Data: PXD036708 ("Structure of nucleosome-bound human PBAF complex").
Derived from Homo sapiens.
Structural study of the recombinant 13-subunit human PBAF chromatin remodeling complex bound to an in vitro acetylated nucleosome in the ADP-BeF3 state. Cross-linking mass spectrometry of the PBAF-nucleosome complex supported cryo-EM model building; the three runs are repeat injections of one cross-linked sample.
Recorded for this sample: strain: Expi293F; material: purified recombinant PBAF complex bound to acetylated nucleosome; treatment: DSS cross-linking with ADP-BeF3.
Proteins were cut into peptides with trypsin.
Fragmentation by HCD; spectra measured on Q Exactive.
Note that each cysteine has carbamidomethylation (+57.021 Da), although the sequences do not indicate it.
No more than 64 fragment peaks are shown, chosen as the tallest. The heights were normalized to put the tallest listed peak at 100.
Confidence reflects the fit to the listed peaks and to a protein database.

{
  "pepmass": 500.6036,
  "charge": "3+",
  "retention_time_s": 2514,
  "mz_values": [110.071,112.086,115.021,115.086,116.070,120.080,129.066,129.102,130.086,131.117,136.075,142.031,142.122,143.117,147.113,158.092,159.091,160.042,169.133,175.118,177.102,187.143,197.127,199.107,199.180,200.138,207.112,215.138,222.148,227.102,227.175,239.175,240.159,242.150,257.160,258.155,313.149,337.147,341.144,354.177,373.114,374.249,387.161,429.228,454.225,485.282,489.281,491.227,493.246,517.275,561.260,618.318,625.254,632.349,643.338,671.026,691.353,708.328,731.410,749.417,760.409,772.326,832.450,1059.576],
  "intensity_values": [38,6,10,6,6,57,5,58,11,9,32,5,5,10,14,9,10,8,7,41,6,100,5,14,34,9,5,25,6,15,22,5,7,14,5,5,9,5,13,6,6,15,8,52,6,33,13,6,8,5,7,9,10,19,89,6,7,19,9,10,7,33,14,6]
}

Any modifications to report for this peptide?
Modifications to report: none.

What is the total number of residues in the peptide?
Residues: 13.

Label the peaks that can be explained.
175.118 is y_1 +R, 374.249 is y_3 +AK, 489.281 is y_4 +D, 618.318 is y_5 +E, 832.450 is y_7 +TL, 1059.576 is y_9 +NL, 643.338 is y_11²⁺ +PE, 429.228 is y_11³⁺, 215.138 is b_2 +TL, 158.092 is y_1-NH3, 197.127 is b_2-H2O, 187.143 is a_2, 341.144 is int PEN, 454.225 is int LPEN, 112.086 is imm(R-NH3)

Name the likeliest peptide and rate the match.
#1 TLPENLTLEDAKR (very high, 99%)